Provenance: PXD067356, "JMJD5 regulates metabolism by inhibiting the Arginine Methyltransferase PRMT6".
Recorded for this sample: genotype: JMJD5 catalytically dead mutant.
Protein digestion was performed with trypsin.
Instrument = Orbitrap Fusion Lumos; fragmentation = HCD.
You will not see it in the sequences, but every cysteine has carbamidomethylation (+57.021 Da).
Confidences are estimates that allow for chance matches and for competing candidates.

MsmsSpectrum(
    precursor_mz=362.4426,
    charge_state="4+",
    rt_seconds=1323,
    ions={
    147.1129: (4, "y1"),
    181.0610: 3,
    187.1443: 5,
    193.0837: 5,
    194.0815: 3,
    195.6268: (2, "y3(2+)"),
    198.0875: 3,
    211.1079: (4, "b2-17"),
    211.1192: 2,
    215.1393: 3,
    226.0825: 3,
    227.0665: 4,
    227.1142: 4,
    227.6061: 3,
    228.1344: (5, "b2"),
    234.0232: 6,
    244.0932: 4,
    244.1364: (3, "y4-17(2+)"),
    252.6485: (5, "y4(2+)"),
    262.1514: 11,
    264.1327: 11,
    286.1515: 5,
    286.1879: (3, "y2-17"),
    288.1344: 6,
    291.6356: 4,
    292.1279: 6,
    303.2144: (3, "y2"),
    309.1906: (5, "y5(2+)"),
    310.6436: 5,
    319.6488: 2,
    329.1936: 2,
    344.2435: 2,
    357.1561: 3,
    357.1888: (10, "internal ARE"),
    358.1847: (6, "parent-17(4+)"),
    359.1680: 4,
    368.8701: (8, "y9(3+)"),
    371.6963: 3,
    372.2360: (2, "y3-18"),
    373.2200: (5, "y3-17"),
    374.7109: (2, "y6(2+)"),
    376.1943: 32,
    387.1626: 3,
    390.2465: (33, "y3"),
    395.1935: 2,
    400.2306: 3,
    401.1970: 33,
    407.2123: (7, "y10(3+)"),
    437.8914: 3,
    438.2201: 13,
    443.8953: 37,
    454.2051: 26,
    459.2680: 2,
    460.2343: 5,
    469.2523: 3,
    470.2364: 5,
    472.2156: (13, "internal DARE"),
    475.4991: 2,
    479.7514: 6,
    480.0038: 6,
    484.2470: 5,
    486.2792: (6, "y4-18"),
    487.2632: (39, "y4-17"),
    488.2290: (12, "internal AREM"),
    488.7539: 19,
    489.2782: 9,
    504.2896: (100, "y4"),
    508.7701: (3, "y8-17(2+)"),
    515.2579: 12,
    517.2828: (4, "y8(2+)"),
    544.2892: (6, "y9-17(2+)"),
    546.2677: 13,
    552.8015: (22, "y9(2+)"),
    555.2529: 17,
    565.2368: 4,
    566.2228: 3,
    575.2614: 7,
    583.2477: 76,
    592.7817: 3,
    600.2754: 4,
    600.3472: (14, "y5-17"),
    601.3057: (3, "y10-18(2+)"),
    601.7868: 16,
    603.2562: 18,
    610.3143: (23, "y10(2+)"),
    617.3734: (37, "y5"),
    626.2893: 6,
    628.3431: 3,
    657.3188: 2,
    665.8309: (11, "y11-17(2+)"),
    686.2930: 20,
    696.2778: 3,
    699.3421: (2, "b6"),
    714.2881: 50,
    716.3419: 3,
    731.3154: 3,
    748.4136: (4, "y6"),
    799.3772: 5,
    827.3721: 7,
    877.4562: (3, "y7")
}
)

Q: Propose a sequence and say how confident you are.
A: VQDAREMLNSRK
Est. probability: 0.99